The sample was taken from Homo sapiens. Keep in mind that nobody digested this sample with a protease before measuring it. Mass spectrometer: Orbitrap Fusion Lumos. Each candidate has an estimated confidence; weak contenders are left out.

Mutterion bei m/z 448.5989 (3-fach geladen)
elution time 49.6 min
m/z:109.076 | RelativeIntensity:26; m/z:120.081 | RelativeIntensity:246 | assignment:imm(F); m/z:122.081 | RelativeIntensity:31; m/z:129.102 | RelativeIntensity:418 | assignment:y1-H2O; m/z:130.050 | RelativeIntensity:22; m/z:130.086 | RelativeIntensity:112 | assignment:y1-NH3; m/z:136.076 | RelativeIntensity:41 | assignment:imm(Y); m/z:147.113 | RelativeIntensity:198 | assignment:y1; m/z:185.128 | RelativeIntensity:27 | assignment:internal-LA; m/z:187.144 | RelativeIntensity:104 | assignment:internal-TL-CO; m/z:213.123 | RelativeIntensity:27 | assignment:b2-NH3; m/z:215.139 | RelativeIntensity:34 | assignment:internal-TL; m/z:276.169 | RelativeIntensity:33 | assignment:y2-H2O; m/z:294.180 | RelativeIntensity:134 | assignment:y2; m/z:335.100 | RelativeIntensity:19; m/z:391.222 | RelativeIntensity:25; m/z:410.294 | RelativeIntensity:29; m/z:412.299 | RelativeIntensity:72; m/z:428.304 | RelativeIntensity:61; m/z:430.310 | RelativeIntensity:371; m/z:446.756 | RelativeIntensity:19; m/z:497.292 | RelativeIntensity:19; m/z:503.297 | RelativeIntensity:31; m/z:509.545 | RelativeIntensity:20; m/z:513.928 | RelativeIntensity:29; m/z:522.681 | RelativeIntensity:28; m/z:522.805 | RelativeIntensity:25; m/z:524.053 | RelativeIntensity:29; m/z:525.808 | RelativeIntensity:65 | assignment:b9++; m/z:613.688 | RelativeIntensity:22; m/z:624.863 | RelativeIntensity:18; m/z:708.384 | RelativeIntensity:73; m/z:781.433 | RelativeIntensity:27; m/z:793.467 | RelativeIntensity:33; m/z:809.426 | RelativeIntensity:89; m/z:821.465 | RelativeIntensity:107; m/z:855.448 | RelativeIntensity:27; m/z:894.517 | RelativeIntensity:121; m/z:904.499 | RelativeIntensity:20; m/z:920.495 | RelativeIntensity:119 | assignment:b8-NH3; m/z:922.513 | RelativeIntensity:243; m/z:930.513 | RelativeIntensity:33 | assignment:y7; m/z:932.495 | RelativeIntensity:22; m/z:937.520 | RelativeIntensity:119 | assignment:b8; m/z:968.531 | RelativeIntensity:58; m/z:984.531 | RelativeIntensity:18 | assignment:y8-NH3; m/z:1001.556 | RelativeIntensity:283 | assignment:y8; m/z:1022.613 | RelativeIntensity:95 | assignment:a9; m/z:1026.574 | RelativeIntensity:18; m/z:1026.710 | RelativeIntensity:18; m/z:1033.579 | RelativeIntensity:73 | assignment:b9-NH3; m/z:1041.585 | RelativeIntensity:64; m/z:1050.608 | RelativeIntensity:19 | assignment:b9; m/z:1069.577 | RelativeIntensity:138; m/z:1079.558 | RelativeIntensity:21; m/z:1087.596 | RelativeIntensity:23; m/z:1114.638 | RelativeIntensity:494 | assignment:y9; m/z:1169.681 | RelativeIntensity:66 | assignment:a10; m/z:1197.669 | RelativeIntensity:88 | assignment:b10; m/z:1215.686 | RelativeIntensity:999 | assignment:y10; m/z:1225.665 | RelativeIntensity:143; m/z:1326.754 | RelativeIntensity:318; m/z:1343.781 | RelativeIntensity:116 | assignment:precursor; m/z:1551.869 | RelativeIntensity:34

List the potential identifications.
KTLAYRGFIFK (confidence 99%)

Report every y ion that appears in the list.
y1, y2, y7, y8, y9 and y10.

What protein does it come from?
ERI1 exoribonuclease 3 (ERI3, O43414), residues 321 to 331.

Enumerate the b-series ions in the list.
b8, b9 and b10.

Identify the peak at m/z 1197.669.
What appears at m/z 1197.669 is b10, namely the first 10 residues (KTLAYRGFIF), charge 1+.